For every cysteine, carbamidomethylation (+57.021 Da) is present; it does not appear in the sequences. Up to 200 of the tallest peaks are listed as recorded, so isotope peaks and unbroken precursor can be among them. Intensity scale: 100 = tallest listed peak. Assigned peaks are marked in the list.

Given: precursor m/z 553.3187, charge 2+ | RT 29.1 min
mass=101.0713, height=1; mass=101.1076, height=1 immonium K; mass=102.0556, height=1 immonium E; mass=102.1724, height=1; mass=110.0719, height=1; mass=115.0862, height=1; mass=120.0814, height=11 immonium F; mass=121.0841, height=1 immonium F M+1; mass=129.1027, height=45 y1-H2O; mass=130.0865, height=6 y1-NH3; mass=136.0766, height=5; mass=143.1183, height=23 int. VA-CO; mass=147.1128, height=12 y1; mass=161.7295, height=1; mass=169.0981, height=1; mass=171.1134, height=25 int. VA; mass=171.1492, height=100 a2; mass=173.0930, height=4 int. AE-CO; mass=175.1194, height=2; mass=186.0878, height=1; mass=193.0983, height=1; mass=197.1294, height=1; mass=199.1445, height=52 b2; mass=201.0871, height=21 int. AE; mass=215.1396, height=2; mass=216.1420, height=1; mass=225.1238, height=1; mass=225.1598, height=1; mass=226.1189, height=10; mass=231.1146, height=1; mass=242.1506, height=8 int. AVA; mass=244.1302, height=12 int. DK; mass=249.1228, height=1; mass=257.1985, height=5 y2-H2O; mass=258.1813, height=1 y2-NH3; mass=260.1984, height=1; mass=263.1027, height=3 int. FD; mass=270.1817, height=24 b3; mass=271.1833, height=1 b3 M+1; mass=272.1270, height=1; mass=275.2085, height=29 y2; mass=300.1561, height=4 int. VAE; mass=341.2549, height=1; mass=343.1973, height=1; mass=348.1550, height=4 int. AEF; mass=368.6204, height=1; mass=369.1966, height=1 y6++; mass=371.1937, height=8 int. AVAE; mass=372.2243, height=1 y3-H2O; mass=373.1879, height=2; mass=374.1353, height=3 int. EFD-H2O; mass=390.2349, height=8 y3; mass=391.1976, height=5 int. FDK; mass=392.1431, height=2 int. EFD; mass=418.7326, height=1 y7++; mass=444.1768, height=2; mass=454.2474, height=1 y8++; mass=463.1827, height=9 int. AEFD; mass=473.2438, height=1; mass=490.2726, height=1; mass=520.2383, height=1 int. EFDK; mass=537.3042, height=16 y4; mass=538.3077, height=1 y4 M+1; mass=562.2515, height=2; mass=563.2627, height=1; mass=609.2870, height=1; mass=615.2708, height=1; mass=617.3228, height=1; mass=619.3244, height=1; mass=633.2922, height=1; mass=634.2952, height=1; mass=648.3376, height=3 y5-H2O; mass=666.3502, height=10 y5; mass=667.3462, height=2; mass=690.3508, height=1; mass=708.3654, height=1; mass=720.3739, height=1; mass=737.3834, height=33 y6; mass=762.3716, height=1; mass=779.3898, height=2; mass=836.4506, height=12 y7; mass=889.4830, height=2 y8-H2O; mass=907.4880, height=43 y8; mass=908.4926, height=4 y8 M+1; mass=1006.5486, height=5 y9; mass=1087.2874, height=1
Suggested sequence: VVAVAEFDKK
ID confidence: very strong, 99%
Chemical formula: C51H84N12O15
Calculated mass: 1104.6179 Da
Mass error: +4.5 ppm
Share of listed intensity explained: 90%
Bonds covered: 9 of 9
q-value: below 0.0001
Measured neutral mass: 1104.623 Da
Order not fixed by the main ion series: none

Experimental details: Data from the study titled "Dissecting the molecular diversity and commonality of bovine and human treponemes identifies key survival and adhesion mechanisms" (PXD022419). The sample: material: cell pellet. The enzyme used for digestion was trypsin. The peptides were measured on Q Exactive.